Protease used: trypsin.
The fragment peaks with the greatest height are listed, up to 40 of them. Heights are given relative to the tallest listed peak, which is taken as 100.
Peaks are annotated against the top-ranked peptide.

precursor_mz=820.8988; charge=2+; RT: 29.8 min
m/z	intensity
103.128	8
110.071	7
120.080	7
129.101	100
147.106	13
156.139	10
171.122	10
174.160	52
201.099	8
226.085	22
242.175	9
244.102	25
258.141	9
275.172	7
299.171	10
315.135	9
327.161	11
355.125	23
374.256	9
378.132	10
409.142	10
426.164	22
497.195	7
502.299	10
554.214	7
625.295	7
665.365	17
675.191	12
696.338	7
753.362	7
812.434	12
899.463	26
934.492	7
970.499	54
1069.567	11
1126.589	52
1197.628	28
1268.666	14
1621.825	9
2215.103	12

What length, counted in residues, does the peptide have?
Peptide length = 15 residues.

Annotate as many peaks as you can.
129.101 y1-H2O
970.499 y8
1126.589 y10
1197.628 y11
899.463 y7
355.125 b3-H2O
226.085 b2-H2O
426.164 b4-H2O
665.365 y5
1268.666 y12
812.434 y6
1069.567 y9
502.299 y4
299.171 internal AAGV
258.141 y2-NH3
120.080 imm. F
497.195 b5-H2O
275.172 y2

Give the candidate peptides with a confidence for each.
- ENEAAGVASFYQVQK | almost certain, 99%

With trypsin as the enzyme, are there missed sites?
The peptide contains none.

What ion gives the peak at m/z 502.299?
The ion at m/z 502.299 is y4, corresponding to the last 4 residues (QVQK), charge 1+.